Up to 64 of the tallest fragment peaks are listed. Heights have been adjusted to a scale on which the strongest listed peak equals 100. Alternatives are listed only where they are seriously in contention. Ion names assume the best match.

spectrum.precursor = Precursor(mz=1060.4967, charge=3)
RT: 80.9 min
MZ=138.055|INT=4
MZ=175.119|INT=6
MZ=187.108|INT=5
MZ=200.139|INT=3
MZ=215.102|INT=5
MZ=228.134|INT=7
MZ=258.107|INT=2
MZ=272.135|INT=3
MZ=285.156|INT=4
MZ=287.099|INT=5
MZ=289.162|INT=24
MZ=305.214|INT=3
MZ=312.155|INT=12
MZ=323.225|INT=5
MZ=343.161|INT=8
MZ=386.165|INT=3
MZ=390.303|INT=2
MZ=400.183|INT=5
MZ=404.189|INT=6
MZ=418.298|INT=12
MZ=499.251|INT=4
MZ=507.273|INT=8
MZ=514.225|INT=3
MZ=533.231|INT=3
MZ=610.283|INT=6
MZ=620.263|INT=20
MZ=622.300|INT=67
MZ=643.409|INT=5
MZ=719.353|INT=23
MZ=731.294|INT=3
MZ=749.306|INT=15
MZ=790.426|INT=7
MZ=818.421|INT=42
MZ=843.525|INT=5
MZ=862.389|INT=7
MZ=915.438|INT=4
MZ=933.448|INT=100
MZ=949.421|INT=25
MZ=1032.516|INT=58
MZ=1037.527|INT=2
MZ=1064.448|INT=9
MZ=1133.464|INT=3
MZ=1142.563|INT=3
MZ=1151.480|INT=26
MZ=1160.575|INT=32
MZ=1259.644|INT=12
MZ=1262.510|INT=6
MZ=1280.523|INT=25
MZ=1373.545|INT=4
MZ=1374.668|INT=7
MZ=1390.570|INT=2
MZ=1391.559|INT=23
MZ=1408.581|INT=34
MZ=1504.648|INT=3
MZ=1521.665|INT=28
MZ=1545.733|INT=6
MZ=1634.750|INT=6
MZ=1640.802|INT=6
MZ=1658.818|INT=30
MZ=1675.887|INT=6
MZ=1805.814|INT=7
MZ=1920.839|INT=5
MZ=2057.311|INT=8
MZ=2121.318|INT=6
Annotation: 175.119 (y1) | 187.108 (VD-CO internal) | 200.139 (VQ-CO internal) | 215.102 (VD internal) | 228.134 (VQ internal) | 258.107 (QE internal) | 272.135 (y2-NH3) | 285.156 (GNL internal) | 287.099 (N[Deamidated]GN internal) | 289.162 (y2) | 305.214 (tag ion) | 312.155 (DPV internal) | 343.161 (DVQ internal) | 386.165 (VN[Deamidated]GN internal) | 400.183 (QVN[Deamidated]G internal) | 404.189 (y3) | 507.273 (b2) | 533.231 (y4) | 620.263 (y5) | 622.300 (b3) | 719.353 (b4) | 731.294 (y6-H2O) | 749.306 (y6) | 790.426 (a5) | 818.421 (b5) | 862.389 (y7) | 915.438 (b6-H2O) | 933.448 (b6) | 949.421 (y8) | 1032.516 (b7) | 1064.448 (y9) | 1133.464 (y10-H2O) | 1142.563 (b8-H2O) | 1151.480 (y10) | 1160.575 (b8) | 1259.644 (b9) | 1262.510 (y11-H2O) | 1280.523 (y11) | 1374.668 (b10) | 1390.570 (y12-H2O) | 1391.559 (y12-NH3) | 1408.581 (y12) | 1504.648 (y13-NH3) | 1521.665 (y13) | 1545.733 (b12) | 1634.750 (y14) | 1640.802 (b13-H2O) | 1658.818 (b13) | 1805.814 (y16) | 1920.839 (y17)
Putative peptide: [TMTpro]-SDDPVDVQVN[Deamidated]GNLIQESDSLESEDNR
Est. probability: 99%
Mods: a TMTpro tag on the N-terminus and deamidation on N10
Calculated monoisotopic mass: 3178.4710 Da
Matched intensity: 91%
Backbone bonds with an ion: 23 of 25
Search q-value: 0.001
Measured neutral mass: 3178.468 Da
Residues whose order the peaks leave open: S1-D2, G11-N12

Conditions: The sample was taken from Rattus norvegicus. Experimental condition: material: hippocampus; time: aged (70 weeks old at start); tmt mix: ethanol gavage and water gavage rats; fraction: 23. Enzyme: trypsin. The spectra were recorded on Q Exactive HF.